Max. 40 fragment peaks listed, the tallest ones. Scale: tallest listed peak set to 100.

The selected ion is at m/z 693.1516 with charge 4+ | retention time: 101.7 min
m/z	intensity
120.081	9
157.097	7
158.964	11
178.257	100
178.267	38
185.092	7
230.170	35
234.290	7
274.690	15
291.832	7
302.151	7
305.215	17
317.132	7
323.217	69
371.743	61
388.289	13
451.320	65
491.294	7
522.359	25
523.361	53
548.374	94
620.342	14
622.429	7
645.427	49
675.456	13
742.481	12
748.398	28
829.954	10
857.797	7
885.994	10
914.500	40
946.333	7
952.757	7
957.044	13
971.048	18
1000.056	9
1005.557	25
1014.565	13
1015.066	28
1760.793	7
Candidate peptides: {"[TMTpro]-WEQPLTALREELGISPPPK[TMTpro]": 0.99}
Mods: a TMTpro tag on the N-terminus and a TMTpro tag on K19; Monoisotopic mass: 2768.5722 Da; Mass error: +1.8 ppm; Share of listed intensity explained: 60%; Bonds covered: 10 of 18; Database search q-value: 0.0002; Protein match: Ubiquinone biosynthesis protein COQ4 homolog, mitochondrial (Coq4, Q8BGB8); Observed mass: 2768.577 Da
Ions assigned: 157.097 [int(SP-28)]; 185.092 [int(SP)]; 274.690 [y2^2]; 305.215 [cleaved tag]; 323.217 [y3^2]; 371.743 [y4^2]; 451.320 [y1]; 491.294 [b1]; 548.374 [y2]; 620.342 [b2]; 645.427 [y3]; 742.481 [y4]; 748.398 [b3]; 885.994 [b12^2]; 914.500 [b13^2]; 971.048 [b14^2]; 1005.557 [b15-18^2]; 1014.565 [b15^2]; 1015.066 [b15^2+i]

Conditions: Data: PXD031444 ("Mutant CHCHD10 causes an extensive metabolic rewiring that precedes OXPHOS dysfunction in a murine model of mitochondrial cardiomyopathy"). Sample origin: Mus musculus. The protease here was trypsin. Data were collected with HCD fragmentation on Orbitrap Fusion Lumos.